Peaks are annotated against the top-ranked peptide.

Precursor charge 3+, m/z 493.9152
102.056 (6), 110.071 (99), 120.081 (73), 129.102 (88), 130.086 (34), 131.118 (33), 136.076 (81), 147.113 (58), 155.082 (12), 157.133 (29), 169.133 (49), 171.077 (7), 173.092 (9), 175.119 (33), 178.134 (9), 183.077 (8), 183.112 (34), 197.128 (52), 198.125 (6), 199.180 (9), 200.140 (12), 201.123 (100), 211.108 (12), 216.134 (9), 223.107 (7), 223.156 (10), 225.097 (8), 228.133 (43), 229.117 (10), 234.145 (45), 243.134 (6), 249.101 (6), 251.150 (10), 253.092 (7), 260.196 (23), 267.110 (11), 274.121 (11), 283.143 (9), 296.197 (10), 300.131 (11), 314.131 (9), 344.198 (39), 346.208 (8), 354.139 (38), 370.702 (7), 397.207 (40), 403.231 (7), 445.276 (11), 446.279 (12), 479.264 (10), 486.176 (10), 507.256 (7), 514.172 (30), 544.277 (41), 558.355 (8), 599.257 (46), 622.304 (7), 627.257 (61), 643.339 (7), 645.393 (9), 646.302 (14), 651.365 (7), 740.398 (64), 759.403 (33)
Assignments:
  147.113 y1
  234.145 y2
  397.207 y3
  544.277 y4
  643.339 y5
  740.398 y6
  370.702 y6++
  274.121 b2
  627.257 b5
  314.131 b5++
  129.102 y1-H2O
  130.086 y1-NH3
  216.134 y2-H2O
  599.257 a5
  344.198 internal-PVF
  354.139 internal-TDH
  514.172 internal-C[Carbamidomethyl]TDH
  110.071 Imm-H
  120.081 Imm-F
  136.076 Imm-Y
Best match: LC[Carbamidomethyl]TDHIPVFYSK
Est. probability: 0.99
PTMs: carbamidomethylation on C2
Theoretical neutral mass: 1478.7228 Da
Error: +0.7 ppm
Matched intensity: 55%
Cleavages seen: 8 of 11
From protein: glutamine--fructose-6-phosphate transaminase (isomerizing) (DPMN_029945, A0A9D4RHL1)

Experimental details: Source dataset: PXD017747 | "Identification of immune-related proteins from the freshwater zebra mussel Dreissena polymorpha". Sample source (organism): Dreissena polymorpha. Enzymatic digestion was performed using trypsin. Acquisition was done on Q Exactive HF.